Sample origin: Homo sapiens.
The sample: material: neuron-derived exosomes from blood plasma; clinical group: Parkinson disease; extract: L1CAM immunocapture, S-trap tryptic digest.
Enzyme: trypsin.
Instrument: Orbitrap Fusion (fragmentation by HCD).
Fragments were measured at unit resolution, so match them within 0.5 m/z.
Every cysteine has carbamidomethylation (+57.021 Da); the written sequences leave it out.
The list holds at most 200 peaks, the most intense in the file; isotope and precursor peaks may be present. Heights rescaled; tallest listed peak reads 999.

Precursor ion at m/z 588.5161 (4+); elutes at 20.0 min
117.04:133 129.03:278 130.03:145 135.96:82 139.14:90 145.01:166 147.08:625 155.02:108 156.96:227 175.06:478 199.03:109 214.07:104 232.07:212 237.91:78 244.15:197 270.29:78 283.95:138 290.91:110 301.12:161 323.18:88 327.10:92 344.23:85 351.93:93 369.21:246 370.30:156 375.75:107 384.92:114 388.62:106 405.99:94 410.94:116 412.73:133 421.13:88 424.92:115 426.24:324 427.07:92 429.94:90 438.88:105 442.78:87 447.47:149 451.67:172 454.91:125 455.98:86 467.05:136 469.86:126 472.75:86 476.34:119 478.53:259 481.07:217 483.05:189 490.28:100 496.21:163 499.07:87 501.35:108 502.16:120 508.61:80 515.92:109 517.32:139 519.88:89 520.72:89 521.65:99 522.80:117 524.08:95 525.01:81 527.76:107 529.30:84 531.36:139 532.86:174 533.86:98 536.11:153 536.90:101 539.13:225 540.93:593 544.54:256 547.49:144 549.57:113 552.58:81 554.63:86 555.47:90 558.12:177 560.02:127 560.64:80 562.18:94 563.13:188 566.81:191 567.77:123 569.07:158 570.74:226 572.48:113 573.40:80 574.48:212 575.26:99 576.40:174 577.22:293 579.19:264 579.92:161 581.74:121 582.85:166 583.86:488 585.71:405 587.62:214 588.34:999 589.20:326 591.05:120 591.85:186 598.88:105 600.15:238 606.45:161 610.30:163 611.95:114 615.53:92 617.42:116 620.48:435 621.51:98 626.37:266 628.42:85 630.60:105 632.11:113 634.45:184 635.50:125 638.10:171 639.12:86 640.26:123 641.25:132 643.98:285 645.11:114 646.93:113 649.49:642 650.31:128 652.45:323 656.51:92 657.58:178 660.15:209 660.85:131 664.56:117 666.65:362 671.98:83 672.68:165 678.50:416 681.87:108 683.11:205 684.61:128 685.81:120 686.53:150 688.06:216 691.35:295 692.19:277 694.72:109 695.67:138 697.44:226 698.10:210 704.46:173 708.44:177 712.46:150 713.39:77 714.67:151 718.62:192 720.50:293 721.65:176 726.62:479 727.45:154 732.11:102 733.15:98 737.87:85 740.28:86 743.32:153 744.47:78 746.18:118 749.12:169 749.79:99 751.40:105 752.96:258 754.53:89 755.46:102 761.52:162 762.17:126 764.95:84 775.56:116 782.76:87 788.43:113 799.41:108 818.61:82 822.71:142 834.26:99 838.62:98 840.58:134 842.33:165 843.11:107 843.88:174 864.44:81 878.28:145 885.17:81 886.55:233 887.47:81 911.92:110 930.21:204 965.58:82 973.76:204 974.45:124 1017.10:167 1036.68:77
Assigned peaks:
y2 +GR	232.07
y3 +H	369.21
y4 +G	426.24
y5 +L	539.13
y6 +S	626.37
y7 +Q[Deamidated]	755.46
y12(2+)	600.15
y15(2+) +GQH	761.52
y17(2+) +SY	886.55
y18(2+) +S	930.21
y18(3+)	620.48
y19(2+) +S	973.76
y20(2+) +S	1017.10
y20(3+)	678.50
y21(3+) +G	697.44
b12(2+)	577.22
a2	147.08
y1 or b2	175.06
y22(3+) or b23(3+)	726.62
imm(Y)	135.96
y4 isotope	427.07
Proposed peptide: SSSGSSSSYGQHGSGSRQ[Deamidated]SLGHGR
Confidence: 55%
Alternatives: SSSGSSSSYGQ[Deamidated]HGSGSRQSLGHGR 25%; SSSGSSSSYGQHGSGSR[Deamidated]QSLGHGR 5%
These differ only in where the modification sits.
From protein: Hornerin (HRNR, Q86YZ3); Residues: 275-298; Species: Homo sapiens; Observed mass: 2350.035 Da